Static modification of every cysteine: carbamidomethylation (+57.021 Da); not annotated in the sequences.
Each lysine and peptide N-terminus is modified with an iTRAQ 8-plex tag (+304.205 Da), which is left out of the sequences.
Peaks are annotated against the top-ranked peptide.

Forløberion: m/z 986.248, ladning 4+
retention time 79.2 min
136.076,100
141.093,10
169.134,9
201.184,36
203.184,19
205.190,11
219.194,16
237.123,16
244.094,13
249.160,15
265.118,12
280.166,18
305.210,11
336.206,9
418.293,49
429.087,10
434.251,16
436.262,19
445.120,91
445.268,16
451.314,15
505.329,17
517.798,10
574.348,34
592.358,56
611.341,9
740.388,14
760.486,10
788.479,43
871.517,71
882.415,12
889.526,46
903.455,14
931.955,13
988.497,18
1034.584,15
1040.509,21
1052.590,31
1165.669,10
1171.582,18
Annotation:
m/z 451.314: y1
m/z 611.341: y2
m/z 740.388: y3
m/z 903.455: y4
m/z 1040.509: y5
m/z 882.415: y11²⁺
m/z 931.955: y12²⁺
m/z 988.497: y13²⁺
m/z 418.293: b1
m/z 505.329: b2
m/z 592.358: b3
m/z 788.479: b5
m/z 889.526: b6
m/z 1052.590: b7
m/z 1165.669: b8
m/z 574.348: b3-H2O
m/z 871.517: b6-H2O
m/z 1034.584: b7-H2O
m/z 760.486: a5
m/z 237.123: internal TY-CO
m/z 244.094: internal DQ
m/z 265.118: internal TY
m/z 136.076: Y immonium
m/z 305.210: whole tag
Best hit: LSSPVTYIDQTDDNIIVETLNHEHYECK
Estimated confidence: 0.99
Modifications: only the fixed ones
Chemical formula: C158[13C]14H269N43[15N]2O58S
Theoretical neutral mass: 3940.9614 Da
Intensity explained: 67%
Bond coverage: 15 of 27
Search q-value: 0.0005
Protein: Amine oxidase [flavin-containing] A (Maoa, P21396)
Residues: 240-267
Neutral mass: 3940.963 Da
Residues the ladder does not order: P4-V5, D9-I15, E18-E23

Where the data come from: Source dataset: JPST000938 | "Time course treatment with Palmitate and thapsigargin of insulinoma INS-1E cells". The sample originates from Rattus rattus. Experimental condition: material: INS-1E insulinoma cells; strain: INS-1E. Proteolytic enzyme: trypsin. Instrument = LTQ Orbitrap Velos; fragmentation = HCD.